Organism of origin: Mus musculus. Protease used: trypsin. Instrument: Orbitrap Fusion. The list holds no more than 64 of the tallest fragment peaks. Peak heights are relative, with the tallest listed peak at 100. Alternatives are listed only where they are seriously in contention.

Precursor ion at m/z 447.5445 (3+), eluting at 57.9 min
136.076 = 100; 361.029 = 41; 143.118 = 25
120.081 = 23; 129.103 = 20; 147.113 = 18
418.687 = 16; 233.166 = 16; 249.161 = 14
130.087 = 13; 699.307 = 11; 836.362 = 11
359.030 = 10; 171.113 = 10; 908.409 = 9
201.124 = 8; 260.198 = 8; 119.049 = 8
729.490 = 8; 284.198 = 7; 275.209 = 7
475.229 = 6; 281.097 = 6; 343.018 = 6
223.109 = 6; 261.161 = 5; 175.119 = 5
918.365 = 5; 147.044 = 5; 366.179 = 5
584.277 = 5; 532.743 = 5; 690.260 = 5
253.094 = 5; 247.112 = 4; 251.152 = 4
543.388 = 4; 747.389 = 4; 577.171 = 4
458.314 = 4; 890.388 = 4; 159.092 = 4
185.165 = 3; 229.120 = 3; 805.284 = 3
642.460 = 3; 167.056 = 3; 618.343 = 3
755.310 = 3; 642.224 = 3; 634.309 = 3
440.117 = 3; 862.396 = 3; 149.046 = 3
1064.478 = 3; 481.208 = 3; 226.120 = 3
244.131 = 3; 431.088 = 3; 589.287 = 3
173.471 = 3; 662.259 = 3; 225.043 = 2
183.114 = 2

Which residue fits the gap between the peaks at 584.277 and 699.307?
gap=115.030; residue=aspartate (D); residue mass=115.027

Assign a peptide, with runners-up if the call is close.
{"YLDLHDC(+58.01)YLK": "99%"}

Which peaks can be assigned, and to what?
- y1+, 147.113
- y2+, 260.198
- y4+, 584.277
- y5+, 699.307
- y6+, 836.362
- y6++, 418.687
- y7++, 475.229
- y8+, 1064.478
- y8++, 532.743
- y9++, 589.287
- b7+, 918.365
- y1-H2O+, 129.103
- y1-NH3+, 130.087
- a2+, 249.161
- DLH internal, 366.179
- DC(+58.01)Y internal, 440.117
- DLHD internal, 481.208
- HDC(+58.01)Y internal, 577.171
- Y immonium, 136.076

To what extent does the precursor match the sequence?
Taking 447.5446 as the calculated m/z, the error equals -0.1 ppm.